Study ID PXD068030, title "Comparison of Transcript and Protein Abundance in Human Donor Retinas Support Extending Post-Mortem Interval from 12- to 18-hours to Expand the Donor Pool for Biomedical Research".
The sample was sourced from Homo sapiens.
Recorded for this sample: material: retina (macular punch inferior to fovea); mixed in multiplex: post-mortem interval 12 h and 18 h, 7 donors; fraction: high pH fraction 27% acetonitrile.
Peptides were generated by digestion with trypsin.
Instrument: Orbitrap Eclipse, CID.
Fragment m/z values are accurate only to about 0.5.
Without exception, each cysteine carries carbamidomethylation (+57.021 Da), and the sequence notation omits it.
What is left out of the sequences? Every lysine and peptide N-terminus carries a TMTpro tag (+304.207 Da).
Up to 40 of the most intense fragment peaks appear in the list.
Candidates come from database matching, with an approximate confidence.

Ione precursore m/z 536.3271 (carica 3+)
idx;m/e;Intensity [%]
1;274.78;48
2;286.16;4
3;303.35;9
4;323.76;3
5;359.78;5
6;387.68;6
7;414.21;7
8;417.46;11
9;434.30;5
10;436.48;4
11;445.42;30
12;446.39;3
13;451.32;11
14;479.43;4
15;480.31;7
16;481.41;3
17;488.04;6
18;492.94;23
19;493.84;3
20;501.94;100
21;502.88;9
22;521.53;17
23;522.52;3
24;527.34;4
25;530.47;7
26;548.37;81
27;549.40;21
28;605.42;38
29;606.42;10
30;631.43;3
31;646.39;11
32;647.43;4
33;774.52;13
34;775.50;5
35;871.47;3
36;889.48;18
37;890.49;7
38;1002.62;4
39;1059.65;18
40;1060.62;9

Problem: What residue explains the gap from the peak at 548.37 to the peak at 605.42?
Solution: The two peaks differ by 57.05; this matches glycine (G), residue mass 57.02.

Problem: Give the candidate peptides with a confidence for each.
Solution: ENGEVLPLK
Certainty: very likely, 90%

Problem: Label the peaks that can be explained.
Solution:
501.94 → y6++
548.37 → b2+
274.78 → b2++
605.42 → b3+
492.94 → y6-H2O++
549.40 → b2+ 13C
1059.65 → y7+
521.53 → y7-H2O++
774.52 → y4+
417.46 → b5++
451.32 → y1+
606.42 → b3+ 13C
303.35 → b3++
1060.62 → y7+ 13C
387.68 → y4++
775.50 → y4+ 13C
1002.62 → y6+

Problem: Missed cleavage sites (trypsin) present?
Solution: Missed cleavages: none.

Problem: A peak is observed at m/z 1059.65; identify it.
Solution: The ion at m/z 1059.65 is y7+, corresponding to the last 7 residues (GEVLPLK), charge 1+.

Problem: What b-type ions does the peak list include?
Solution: b2, b3 and b5.